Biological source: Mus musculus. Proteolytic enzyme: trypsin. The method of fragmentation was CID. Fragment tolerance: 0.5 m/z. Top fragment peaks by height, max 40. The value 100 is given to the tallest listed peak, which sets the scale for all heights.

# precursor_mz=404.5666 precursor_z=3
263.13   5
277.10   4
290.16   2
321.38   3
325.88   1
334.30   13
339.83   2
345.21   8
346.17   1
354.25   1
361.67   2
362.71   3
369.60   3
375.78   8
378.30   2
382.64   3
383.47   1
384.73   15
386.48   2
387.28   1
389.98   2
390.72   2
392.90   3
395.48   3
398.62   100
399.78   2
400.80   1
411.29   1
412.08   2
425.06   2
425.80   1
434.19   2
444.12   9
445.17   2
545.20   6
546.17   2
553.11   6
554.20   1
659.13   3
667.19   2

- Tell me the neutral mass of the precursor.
  In daltons, 1210.678, from (m/z − 1.00728) × 3.

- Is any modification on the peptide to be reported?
  Yes, it has a TMT 6/10/11-plex tag on the N-terminus.

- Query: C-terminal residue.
  Arginine (R)

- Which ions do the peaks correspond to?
  y3 +GLR 345.21
y4 +V 444.12
y5 +T 545.20
y6 +N 659.13
b2 +[+229.1629]-WH 553.11
b2^2 277.10
b3^2 +N 334.30
b4^2 +T 384.73
b5^2 +V 434.19
b4-H2O^2 375.78
y4 13C 445.17
y5 13C 546.17
b2 13C 554.20

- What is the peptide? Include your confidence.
  1) [+229.1629]-WHNTVGLR (99%)

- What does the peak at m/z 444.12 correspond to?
  The peak at m/z 444.12 is y4: the last 4 residues (VGLR), charge 1+.